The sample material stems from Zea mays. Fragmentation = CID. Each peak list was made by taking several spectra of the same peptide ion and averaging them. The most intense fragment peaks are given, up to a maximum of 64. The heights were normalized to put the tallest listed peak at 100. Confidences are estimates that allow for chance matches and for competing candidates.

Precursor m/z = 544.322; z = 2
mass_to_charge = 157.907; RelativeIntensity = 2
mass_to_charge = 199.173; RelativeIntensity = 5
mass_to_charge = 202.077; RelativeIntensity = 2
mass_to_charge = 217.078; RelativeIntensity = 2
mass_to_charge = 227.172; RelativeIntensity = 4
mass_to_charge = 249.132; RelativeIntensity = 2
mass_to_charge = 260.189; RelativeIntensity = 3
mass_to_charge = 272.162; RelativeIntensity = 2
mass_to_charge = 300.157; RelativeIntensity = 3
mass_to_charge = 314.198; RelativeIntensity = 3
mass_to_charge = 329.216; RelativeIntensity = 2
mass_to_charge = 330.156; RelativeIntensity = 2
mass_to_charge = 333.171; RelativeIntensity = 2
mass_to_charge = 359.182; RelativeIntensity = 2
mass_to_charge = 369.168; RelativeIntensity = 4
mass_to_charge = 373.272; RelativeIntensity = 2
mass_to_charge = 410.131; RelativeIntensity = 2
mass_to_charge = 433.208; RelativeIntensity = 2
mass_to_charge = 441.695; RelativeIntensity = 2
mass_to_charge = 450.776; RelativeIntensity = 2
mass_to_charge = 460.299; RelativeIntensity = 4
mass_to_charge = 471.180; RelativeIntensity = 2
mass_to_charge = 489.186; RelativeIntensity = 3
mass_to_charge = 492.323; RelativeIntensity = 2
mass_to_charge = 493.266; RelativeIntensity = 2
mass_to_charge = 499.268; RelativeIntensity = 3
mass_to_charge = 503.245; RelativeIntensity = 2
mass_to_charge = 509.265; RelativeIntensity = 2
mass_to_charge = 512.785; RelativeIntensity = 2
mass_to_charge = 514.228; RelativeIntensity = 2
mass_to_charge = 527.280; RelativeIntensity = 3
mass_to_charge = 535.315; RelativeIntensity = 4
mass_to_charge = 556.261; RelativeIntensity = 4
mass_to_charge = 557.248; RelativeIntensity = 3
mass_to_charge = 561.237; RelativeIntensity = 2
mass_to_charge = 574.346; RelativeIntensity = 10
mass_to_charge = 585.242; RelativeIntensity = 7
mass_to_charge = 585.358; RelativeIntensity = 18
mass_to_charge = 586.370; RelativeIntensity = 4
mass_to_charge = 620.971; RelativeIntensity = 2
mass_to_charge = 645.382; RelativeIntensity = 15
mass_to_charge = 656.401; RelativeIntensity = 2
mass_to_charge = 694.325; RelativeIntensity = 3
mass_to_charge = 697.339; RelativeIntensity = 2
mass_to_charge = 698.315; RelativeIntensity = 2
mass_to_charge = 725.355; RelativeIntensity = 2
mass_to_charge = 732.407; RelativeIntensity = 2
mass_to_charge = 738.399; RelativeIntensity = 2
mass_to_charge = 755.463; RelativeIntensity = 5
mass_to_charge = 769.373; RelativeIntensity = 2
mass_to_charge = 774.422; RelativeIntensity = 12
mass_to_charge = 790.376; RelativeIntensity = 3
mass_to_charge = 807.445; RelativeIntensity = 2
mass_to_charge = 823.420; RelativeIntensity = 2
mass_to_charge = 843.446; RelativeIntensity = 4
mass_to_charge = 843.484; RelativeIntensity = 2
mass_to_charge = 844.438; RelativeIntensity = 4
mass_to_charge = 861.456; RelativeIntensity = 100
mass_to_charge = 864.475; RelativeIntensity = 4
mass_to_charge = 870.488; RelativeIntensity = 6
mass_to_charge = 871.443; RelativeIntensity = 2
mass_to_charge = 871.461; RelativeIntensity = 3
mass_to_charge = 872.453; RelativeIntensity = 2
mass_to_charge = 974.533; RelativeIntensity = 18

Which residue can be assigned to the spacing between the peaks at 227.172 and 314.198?
The step is 87.026; serine (S) has residue mass 87.032 and matches it.

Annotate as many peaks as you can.
260.189 [y2 +LK]; 373.272 [y3 +L]; 460.299 [y4 +S]; 574.346 [y5 +N]; 645.382 [y6 +A]; 774.422 [y7 +E]; 861.456 [y8 +S]; 974.533 [y9 +L]; 227.172 [b2 +IL]; 314.198 [b3 +S]; 843.446 [y8-H2O]; 844.438 [y8-NH3]; 697.339 [b7-H2O]; 698.315 [b7-NH3]; 199.173 [a2]; 535.315 [prec-H2O++]; 202.077 [internal NS]; 217.078 [internal SE]; 330.156 [internal LSE]

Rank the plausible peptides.
ILSEANSLLK
Reliability: very high, 99%
Alternatives: none